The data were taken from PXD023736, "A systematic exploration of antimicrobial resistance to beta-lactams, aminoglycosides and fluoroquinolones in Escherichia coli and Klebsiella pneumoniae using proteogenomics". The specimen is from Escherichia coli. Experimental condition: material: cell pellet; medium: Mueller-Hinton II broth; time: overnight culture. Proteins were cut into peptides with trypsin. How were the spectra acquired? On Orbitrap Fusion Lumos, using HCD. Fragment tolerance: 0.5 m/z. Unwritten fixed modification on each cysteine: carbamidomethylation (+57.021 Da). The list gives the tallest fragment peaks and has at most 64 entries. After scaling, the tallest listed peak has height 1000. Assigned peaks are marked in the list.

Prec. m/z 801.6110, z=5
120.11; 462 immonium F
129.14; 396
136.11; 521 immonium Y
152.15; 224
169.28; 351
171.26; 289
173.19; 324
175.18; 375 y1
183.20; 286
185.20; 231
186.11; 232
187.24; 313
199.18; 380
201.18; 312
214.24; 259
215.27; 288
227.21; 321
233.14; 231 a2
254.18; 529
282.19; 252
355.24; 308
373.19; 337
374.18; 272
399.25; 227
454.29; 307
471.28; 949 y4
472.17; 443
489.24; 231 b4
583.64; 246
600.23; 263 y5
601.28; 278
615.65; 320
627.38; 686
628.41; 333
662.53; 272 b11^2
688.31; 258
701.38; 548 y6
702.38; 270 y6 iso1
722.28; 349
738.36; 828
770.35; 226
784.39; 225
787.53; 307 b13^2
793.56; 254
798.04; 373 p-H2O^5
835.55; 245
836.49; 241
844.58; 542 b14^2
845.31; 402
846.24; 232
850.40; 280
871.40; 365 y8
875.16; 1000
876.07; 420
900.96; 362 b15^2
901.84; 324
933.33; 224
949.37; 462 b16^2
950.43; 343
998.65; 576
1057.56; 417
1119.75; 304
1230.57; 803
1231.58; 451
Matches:
  LFNNKPDEHLDYSNIPTVVFSHPPIGTVGLTEPQAR picked at isotope +1 | more likely than not